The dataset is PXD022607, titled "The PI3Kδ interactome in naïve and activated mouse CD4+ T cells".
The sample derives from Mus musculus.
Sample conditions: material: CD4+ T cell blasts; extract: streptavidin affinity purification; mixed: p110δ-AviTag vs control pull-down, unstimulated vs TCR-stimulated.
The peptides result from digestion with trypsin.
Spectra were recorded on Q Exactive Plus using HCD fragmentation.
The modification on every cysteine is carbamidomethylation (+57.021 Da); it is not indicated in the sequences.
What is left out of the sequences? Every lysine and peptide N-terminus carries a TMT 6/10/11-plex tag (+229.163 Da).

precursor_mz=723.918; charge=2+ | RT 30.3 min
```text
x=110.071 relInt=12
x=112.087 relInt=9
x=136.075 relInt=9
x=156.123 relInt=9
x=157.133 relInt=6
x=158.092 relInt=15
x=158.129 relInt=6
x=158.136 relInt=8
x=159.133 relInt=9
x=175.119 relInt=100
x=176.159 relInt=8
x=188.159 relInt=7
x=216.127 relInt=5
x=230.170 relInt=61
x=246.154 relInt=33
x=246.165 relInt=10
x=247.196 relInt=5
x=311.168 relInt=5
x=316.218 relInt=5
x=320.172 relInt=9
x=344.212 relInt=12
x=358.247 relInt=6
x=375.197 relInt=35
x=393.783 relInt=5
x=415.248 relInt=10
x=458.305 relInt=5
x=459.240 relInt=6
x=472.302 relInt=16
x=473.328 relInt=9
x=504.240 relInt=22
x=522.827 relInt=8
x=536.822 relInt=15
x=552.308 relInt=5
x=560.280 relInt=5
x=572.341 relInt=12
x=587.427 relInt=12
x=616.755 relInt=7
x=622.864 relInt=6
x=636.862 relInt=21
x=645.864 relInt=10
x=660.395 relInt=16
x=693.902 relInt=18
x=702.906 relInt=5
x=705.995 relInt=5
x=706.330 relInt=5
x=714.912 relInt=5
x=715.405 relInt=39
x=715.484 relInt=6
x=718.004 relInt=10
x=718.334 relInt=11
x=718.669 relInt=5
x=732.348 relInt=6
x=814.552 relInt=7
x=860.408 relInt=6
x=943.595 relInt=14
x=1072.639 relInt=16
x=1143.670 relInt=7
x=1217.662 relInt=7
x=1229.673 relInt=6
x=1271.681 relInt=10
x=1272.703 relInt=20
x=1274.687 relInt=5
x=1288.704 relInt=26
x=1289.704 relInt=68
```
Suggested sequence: KQVEEAER
Conf.: 0.99
Explained intensity: 48% | From protein: Plectin (Plec, Q9QXS1) | Residues: 2254-2261 | Species: Mus musculus | Neutral mass: 1445.821 Da | Order taken from the database: none
Labelled peaks:
- y1+, 175.119
- y3+, 375.197
- y4+, 504.240
- y6+, 732.348
- y7+, 860.408
- b1+, 587.427
- b2+, 715.484
- b3+, 814.552
- b4+, 943.595
- b4++, 472.302
- b5+, 1072.639
- b5++, 536.822
- b6+, 1143.670
- b6++, 572.341
- b7++, 636.862
- y1-NH3+, 158.092
- prec-H2O++, 714.912
- prec-NH3++, 715.405
- imm(R-NH3), 112.087
- whole tag, 230.170